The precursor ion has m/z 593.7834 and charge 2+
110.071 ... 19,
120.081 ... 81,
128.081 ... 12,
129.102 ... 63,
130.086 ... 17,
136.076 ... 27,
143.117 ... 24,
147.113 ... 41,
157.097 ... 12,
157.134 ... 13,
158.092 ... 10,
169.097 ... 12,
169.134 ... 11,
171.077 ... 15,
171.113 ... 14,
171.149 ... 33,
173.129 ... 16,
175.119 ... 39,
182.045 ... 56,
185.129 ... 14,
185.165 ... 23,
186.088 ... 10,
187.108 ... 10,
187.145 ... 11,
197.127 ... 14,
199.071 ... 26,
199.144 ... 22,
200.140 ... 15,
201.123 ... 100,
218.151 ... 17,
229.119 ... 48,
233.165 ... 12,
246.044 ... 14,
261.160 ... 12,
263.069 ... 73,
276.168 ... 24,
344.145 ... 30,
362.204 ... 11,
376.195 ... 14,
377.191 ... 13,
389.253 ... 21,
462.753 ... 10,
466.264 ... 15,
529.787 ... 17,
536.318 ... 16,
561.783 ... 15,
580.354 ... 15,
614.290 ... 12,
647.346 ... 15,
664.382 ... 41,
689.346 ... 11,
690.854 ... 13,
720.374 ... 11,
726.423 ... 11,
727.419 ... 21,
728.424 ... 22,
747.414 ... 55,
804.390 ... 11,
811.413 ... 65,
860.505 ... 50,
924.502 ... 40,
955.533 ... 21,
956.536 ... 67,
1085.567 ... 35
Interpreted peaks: 175.119: y1 +R, 276.168: y2 +T, 389.253: y3 +I, 536.318: y4 +F, 664.382: y5 +Q, 811.413: y6 +M[+15.9949], 924.502: y7 +I, 462.753: y7 2+, 263.069: b2 +DM[+15.9949], 158.092: y1-NH3, 647.346: y5-NH3, 747.414: y6-CH4SO, 860.505: y7-CH4SO, 199.071: b2-CH4SO, 561.783: prec-CH4SO 2+, 120.081: Imm-F
Matches:
* DM[+15.9949]IM[+15.9949]QFITR, 99%
Elemental formula: C50H83N13O16S2
Calculated monoisotopic mass: 1185.5522 Da
Error: +0.0 ppm
Intensity explained: 35%
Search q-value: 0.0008
Protein match: Dynamin-3 (Dnm3, Q8BZ98)
Residues: 158-166
Measured neutral mass: 1185.552 Da
Residues whose order the peaks leave open: D1-M2

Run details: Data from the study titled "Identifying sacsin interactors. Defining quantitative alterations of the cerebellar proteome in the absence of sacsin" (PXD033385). Organisms in this study: Homo sapiens and Mus musculus. Conditions of this sample: strain: C57BL/6; material: cerebellum; genotype: Sacs knockout; extract: whole tissue lysate (8 M urea); method: Orbitrap Exploris 480. The enzyme used for digestion was trypsin. Dissociation method: HCD.